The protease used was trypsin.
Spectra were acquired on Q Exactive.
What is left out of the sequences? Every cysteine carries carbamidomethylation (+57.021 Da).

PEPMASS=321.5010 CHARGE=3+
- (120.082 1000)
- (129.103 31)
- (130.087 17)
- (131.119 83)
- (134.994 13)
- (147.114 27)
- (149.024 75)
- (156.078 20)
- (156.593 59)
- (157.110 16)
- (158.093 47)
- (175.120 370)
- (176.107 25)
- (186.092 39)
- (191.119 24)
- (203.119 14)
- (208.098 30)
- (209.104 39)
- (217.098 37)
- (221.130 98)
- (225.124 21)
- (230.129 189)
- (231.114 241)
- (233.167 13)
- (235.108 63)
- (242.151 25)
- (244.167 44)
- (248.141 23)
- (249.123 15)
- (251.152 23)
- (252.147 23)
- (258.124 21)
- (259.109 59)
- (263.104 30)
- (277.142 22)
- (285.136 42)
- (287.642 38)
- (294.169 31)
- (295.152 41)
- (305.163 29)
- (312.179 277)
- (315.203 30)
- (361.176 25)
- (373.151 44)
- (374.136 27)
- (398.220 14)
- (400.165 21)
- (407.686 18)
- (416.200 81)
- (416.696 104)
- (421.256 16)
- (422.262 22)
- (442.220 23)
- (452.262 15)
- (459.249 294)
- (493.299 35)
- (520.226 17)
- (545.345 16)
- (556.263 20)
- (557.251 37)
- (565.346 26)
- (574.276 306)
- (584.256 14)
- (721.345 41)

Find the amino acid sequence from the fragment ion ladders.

The precursor ion at m/z 321.5010 carries charge 3+, so its neutral mass is 961.481 Da.

y series read C-terminus first; origin at water plus a proton (19.018):
y1 175.120: +156.102 = R
y2 312.179: +137.059 = H
y3 459.249: +147.070 = F
y4 574.276: +115.027 = D
y5 721.345: +147.069 = F
MH+ minus the last y ion: 241.14 = a mass that would fit L/I + Q

Result: [gap 241.14]FDFHR, incomplete where a mass is shown.

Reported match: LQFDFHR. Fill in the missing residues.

Gap 241.14 -> LQ (241.143)
Total: 961.477 Da calculated, 961.481 Da from the precursor.

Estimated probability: 99%
Ion assignments: 120.082 imm(F), 175.120 y1, 574.276 y4, 459.249 y3, 312.179 y2, 230.129 y3²⁺, 416.696 y6-NH3²⁺, 416.200 y6-H2O²⁺, 235.108 internal-FD-CO, 156.593 y2²⁺, 158.093 y1-NH3, 285.136 internal-FH, 721.345 y5, 295.152 y2-NH3, 287.642 y4²⁺, 557.251 y4-NH3, 294.169 y2-H2O, 263.104 internal-FD, 361.176 y5²⁺, 242.151 b2, 442.220 y3-NH3, 225.124 b2-NH3, 400.165 internal-DFH, 556.263 y4-H2O, 157.110 y1-H2O